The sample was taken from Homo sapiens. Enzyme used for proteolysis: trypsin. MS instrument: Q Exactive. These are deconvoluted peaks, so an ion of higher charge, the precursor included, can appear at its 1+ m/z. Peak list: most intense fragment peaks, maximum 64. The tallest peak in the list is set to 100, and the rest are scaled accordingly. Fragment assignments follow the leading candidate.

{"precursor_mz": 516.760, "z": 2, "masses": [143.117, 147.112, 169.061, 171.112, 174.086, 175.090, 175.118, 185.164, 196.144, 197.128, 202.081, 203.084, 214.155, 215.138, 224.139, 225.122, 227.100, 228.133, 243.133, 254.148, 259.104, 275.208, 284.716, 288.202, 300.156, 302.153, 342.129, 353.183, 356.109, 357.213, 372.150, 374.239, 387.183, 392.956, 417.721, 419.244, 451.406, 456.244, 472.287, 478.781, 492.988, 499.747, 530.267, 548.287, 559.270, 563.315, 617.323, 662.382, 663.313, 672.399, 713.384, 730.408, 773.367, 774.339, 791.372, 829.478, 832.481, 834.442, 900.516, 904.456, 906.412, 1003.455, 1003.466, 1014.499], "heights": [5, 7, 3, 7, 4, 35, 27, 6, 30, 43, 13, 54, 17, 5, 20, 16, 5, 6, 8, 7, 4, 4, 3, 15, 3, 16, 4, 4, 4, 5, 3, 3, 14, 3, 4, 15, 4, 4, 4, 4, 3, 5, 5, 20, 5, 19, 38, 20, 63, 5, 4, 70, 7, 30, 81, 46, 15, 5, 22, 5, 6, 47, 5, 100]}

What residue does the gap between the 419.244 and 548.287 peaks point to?
The gap equals 129.043 and corresponds to glutamate (E), which has a residue mass of 129.043.

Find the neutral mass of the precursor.
It is 1031.505 Da, since (m/z − 1.00728) × 2 gives that value.

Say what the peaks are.
175.118  y1 +R
288.202  y2 +L
419.244  y3 +M
548.287  y4 +E
663.313  y5 +D
791.372  y6 +Q
904.456  y7 +L
773.367  y6-H2O
774.339  y6-NH3
387.183  y6-H2O(2+)
224.139  b2-H2O
225.122  b2-NH3
353.183  b3-NH3
214.155  a2

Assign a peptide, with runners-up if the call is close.
1. QLQDEMLR (99%)

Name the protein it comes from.
Prelamin-A/C (LMNA, P02545), residues 182 to 189.

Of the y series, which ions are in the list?
y1, y2, y3, y4, y5, y6 and y7.